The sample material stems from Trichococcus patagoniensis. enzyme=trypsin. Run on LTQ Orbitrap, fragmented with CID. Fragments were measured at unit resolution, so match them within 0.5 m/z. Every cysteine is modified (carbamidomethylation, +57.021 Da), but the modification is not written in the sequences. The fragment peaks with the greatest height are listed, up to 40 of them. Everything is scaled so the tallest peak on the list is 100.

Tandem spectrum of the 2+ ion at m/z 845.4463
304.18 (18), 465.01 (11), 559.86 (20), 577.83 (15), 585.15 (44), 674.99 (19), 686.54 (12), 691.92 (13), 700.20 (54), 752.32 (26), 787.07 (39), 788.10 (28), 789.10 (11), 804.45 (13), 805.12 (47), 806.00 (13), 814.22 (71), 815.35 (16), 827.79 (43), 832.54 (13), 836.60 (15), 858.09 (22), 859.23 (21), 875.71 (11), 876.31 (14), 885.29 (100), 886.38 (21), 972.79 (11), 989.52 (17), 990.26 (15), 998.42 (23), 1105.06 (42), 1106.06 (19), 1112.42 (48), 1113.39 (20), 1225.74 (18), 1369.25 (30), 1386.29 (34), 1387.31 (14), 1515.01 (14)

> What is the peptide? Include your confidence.
SVMFINLANDPAIER (secure)

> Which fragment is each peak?
y2 at 304.18; y5 at 585.15; y6 at 700.20; y7 at 814.22; y8 at 885.29; y9 at 998.42; y10 at 1112.42; y13++ at 752.32; b4 at 465.01; b8 at 876.31; b9 at 990.26; precursor-H2O++ at 836.60; y7 isotope at 815.35; y8 isotope at 886.38; y10 isotope at 1113.39

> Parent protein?
V-type ATP synthase beta chain (atpB, A0A2T5IRH0), residues 207 to 221.

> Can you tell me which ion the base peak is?
m/z 885.29 is due to y8, that is, the last 8 residues (ANDPAIER), charge 1+.

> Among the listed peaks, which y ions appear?
y2, y5, y6, y7, y8, y9, y10 and y13.

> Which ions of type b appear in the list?
b4, b8 and b9.